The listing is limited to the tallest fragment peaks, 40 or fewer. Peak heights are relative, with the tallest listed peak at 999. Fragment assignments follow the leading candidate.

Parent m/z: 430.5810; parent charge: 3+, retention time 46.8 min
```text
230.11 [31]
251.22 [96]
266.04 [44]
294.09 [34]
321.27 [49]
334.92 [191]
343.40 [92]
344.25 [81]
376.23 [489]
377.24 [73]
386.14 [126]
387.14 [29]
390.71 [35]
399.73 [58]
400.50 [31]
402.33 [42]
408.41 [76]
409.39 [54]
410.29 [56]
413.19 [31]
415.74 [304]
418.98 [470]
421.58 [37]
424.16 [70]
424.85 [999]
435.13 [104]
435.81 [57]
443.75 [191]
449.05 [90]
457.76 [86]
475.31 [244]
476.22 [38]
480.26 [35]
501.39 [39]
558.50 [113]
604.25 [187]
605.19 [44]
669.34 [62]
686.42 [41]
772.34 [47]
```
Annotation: {"376.23": "y1+ +K[TMT6plex]", "457.76": "b6++", "475.31": "y2+ or b2+", "424.85": "precursor-H2O+++", "377.24": "y1+ isotope"}
Candidate peptides:
1) [TMT6plex]-MNQDPVK[TMT6plex] (85%)
2) none of these (15%)
Elemental formula: C50[13C]8H98N12[15N]2O16S | Mass error: -0.3 ppm | Share of listed intensity explained: 38% | Bonds covered: 1 of 6 | Taxon: Mus musculus | Precursor neutral mass: 1288.721 Da

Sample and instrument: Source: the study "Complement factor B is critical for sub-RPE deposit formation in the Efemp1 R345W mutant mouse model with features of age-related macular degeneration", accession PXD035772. This one is from Mus musculus. Proteins were subjected to digestion with trypsin. How were the spectra acquired? On Orbitrap Fusion Lumos, using CID. Fragment m/z values are accurate only to about 0.5.